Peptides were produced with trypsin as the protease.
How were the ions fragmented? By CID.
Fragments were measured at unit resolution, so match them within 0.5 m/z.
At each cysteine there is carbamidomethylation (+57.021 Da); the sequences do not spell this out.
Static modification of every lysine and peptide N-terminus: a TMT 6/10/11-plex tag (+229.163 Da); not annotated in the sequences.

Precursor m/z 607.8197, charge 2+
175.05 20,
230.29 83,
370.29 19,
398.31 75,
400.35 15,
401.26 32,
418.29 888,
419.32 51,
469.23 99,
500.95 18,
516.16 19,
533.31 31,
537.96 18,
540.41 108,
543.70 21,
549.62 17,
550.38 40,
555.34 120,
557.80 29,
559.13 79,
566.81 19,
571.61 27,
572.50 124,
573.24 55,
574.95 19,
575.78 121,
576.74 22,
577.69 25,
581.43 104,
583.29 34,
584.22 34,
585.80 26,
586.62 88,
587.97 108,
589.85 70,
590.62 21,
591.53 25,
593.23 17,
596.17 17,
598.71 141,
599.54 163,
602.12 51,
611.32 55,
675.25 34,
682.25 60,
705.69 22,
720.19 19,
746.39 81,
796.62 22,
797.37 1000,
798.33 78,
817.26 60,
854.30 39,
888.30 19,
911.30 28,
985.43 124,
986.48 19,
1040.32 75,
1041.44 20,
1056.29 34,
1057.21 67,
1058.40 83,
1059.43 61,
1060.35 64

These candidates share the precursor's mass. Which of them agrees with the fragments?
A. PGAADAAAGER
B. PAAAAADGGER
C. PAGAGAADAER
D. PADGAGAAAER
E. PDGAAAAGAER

Pick B, PAAAAADGGER.

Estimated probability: 99%
Peak annotations: {"398.31": "b2", "401.26": "y4-NH3", "418.29": "y4", "419.32": "y4 isotope", "469.23": "b3", "533.31": "y5", "540.41": "b4", "598.71": "parent-H2O^2", "611.32": "b5", "675.25": "y7", "682.25": "b6", "746.39": "y8", "797.37": "b7", "798.33": "b7 isotope", "817.26": "y9", "854.30": "b8", "911.30": "b9", "1040.32": "b10", "1041.44": "b10 isotope"}